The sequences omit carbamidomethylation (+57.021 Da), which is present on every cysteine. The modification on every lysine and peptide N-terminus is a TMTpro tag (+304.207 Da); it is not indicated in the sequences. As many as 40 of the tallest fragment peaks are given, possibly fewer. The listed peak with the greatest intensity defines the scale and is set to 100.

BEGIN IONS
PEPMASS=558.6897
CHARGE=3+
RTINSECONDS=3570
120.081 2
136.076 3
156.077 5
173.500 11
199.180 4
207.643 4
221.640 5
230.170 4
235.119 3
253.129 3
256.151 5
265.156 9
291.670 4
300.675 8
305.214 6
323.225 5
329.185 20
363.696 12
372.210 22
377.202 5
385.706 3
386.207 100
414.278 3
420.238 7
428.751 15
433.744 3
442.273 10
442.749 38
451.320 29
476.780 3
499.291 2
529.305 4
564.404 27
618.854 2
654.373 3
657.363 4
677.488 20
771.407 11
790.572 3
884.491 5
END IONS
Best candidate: HSAGNLIILK
Confidence: 99%
Mods: only the fixed ones; Chemical formula: C64[13C]14H134N16[15N]4O19; Theoretical neutral mass: 1673.0485 Da; Precursor mass error: -0.7 ppm; Intensity explained: 74%; Bonds covered: 9 of 9; Protein match: Cadherin-related neuronal receptor c2 (Pcdhac2, Q767H7); Residues: 837-846; Protein's organism: Rattus norvegicus; Precursor neutral mass: 1673.047 Da
Peak assignments:
  221.640 b_1++
  256.151 b_2-H2O++
  265.156 b_2++
  291.670 b_3-H2O++
  300.675 b_3++
  305.214 cleaved tag
  329.185 b_4++
  377.202 b_5-H2O++
  386.207 b_5++
  414.278 a_1
  433.744 b_6-H2O++
  442.273 b_1
  442.749 b_6++
  451.320 y_1
  499.291 b_7++
  529.305 b_2
  564.404 y_2
  657.363 b_4
  677.488 y_3
  771.407 b_5
  790.572 y_4
  884.491 b_6

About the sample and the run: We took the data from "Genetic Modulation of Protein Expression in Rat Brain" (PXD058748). Taxonomy: Rattus norvegicus. Sample conditions: material: whole brain. Digested with trypsin. How were the spectra acquired? On Orbitrap Fusion, using HCD.